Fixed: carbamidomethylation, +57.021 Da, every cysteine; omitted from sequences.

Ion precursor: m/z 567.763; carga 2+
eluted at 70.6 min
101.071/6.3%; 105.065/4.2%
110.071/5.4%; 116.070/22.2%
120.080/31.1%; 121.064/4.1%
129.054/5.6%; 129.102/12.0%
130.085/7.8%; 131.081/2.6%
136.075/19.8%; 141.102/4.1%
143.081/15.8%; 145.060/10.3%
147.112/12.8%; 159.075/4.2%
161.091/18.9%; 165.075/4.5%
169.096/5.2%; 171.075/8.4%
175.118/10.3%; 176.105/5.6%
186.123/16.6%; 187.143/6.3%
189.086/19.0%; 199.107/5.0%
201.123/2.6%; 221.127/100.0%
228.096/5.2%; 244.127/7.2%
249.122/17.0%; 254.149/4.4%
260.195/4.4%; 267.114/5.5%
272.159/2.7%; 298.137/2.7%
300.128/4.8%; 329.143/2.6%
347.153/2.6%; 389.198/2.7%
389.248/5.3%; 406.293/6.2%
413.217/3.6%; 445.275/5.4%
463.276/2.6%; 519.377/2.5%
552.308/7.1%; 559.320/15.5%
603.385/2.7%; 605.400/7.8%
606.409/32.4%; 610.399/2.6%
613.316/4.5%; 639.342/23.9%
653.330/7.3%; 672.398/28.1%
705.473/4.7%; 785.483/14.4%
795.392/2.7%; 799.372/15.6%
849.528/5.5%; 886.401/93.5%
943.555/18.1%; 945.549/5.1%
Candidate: TFSCSYTLR (confidence 99%)
PTMs: only the fixed ones | Chemical formula: C49H75N13O16S | Monoisotopic mass: 1133.5175 Da | Intensity explained: 43% | Bonds covered: 6 of 8 | Protein match: Zinc finger and BTB domain-containing protein 3 (ZBTB3, Q9H5J0) | Protein positions: 480-488 | Taxon: Homo sapiens | Precursor neutral mass: 1133.511 Da | Order taken from the database: T1-F2, T7-L8
Assignments:
  175.118 y1 +R
  389.248 y3 +TL
  552.308 y4 +Y
  639.342 y5 +S
  799.372 y6 +C
  886.401 y7 +S
  249.122 b2 +TF
  221.127 a2
  120.080 immonium F
  136.075 immonium Y

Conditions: The sample under study is from Homo sapiens. Sample conditions: material: cultured cells; method: SILAC triplex (light, medium, heavy), Q Exactive HCD DDA; mixed cell types: embryonic stem cells, embryonic stem cell-derived MSC, bone marrow-derived MSC; extract: chromatin-bound protein fraction; fraction: 11. The digest was prepared with trypsin. Dissociation method: HCD.